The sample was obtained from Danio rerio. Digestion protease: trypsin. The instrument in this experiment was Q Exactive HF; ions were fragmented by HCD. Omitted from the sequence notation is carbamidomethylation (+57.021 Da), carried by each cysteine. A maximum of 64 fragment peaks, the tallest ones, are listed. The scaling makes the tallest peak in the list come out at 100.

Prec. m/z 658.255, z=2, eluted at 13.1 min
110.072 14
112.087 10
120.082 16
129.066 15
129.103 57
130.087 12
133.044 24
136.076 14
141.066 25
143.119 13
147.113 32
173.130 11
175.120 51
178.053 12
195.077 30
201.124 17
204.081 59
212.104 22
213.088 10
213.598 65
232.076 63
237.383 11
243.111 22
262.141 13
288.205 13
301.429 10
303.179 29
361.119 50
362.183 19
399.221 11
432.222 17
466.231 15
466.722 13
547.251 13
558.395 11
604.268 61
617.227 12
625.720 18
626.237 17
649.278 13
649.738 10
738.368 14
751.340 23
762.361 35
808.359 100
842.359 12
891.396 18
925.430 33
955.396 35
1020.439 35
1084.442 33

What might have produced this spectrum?
CAEM[Oxidation]GFGDEQR (near certain)

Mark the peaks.
- y1, 175.12
- y2, 303.18
- y3, 432.22
- y4, 547.25
- y5, 604.27
- y6, 751.34
- y7, 808.36
- y8, 955.40
- y9, 1084.44
- b2, 232.08
- b3, 361.12
- y8-CH4SO, 891.40
- y9-CH4SO, 1020.44
- a1, 133.04
- a2, 204.08
- prec-NH3 2+, 649.74
- R-NH3 immonium, 112.09
- F immonium, 120.08

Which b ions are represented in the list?
b2 and b3.

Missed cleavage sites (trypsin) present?
Zero.

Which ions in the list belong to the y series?
y1, y2, y3, y4, y5, y6, y7, y8 and y9.